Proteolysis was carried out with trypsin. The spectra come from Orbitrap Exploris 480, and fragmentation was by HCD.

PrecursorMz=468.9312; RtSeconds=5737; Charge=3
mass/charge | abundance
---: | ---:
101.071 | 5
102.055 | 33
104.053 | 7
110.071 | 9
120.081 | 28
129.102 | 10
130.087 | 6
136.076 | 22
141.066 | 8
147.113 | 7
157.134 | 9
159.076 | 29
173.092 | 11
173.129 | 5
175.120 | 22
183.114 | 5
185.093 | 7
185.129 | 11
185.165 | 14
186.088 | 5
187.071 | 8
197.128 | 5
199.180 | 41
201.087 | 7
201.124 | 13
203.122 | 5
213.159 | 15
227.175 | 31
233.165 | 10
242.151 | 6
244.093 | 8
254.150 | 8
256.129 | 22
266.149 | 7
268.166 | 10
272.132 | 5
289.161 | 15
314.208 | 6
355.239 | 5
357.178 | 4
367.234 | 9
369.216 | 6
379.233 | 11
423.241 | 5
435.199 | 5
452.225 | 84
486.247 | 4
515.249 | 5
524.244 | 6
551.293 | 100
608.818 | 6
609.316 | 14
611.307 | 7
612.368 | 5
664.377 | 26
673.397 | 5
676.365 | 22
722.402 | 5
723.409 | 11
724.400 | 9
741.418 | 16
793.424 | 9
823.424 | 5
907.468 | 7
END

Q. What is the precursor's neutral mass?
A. It is 1403.772 Da, since (m/z − 1.00728) × 3 gives that value.

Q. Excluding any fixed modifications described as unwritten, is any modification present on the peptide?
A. No.

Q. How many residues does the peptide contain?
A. A total of 12 residues.

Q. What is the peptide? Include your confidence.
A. LLLSANELVYNR
Confidence: near certain

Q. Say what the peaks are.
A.
| m/z | ion |
|---|---|
| 102.055 | immonium E |
| 136.076 | immonium Y |
| 141.066 | internal SA-H2O |
| 159.076 | internal SA |
| 173.129 | internal LS-CO |
| 175.120 | y1 |
| 183.114 | internal LS-H2O |
| 185.165 | internal LV-CO |
| 186.088 | internal AN |
| 199.180 | a2 |
| 201.124 | internal LS |
| 213.159 | internal LV |
| 227.175 | b2 |
| 244.093 | internal NE |
| 272.132 | y2-NH3 |
| 289.161 | y2 |
| 314.208 | internal LLS |
| 357.178 | internal NEL |
| 435.199 | y3-NH3 |
| 452.225 | y3 |
| 551.293 | y4 |
| 612.368 | b6 |
| 664.377 | y5 |
| 723.409 | b7-H2O |
| 724.400 | b7-NH3 |
| 741.418 | b7 |
| 793.424 | y6 |
| 907.468 | y7 |